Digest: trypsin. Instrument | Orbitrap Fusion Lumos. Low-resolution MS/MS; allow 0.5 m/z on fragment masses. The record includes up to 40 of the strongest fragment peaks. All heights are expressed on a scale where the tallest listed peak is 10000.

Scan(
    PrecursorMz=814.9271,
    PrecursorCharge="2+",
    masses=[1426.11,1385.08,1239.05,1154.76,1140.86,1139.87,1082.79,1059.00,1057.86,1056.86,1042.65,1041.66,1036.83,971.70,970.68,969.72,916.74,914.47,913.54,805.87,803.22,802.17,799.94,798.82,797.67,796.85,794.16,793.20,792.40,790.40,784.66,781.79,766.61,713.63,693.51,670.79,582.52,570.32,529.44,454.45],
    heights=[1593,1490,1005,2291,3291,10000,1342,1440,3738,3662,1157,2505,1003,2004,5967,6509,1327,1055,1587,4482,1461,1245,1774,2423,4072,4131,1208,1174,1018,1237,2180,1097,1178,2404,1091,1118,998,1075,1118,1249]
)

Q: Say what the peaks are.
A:
m/z 454.45: y4
m/z 582.52: y6
m/z 713.63: y7
m/z 784.66: y8
m/z 969.72: y10
m/z 1082.79: y11
m/z 1139.87: y12
m/z 670.79: y14^2
m/z 916.74: b10
m/z 766.61: y8-18
m/z 529.44: b6-18
m/z 805.87: p-18^2
m/z 1140.86: y12 iso1

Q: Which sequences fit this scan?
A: STTTVGLGQAMGAHLGK
Estimated confidence: very high, 99%